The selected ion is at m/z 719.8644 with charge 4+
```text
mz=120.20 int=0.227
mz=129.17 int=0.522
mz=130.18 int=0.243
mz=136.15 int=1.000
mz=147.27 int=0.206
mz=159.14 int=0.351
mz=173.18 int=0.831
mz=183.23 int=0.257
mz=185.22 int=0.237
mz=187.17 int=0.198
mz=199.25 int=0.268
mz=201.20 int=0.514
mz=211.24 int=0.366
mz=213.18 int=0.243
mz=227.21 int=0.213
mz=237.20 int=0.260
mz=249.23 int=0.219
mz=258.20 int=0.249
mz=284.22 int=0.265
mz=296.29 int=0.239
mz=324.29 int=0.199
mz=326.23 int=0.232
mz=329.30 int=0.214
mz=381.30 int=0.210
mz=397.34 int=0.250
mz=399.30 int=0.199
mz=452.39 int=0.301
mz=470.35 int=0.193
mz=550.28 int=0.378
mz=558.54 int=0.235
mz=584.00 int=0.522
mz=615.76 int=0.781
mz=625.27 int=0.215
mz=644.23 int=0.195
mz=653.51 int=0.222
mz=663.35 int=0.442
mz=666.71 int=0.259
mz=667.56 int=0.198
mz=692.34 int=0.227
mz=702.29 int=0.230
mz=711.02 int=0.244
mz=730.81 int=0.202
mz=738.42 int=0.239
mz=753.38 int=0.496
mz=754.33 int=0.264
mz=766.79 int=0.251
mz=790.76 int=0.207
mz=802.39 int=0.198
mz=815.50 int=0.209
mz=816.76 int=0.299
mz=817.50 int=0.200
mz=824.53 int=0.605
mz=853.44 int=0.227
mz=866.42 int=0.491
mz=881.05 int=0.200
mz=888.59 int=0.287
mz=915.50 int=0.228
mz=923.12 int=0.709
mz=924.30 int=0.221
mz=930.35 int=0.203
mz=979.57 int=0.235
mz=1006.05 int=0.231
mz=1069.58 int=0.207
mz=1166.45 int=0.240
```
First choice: KILDPWLYSIDSLSEWHTSSLEEK
Probability: 99%
Other possibilities: -
PTMs: none
Theoretical neutral mass: 2875.4280 Da
Precursor error: +0.2 ppm
Intensity explained: 38%
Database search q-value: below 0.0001
Source protein: UvsX protein (SPN3US_0216, G5DEV9)
Taxon: Salmonella phage
Annotated peaks:
129.17 → y1-H2O
136.15 → imm. Y
147.27 → y1
159.14 → imm. W
258.20 → y2-H2O
284.22 → b5++
397.34 → y7++
470.35 → b4
550.28 → y14+++ or b5-NH3
615.76 → b10++
692.34 → y6
753.38 → b6
754.33 → b6 M+1
766.79 → y13++
816.76 → b14++
824.53 → y14++
866.42 → b7
881.05 → y15++ or b15++
930.35 → y8
1006.05 → y17++

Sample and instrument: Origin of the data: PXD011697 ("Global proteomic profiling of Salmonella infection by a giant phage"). Derived from Salmonella phage SPN3US. Sample details: material: cells; medium: M9CA medium with glucose. The protease here was trypsin. Acquisition was done on Orbitrap Fusion Lumos. The fragment scans are low resolution (about ±0.5 m/z).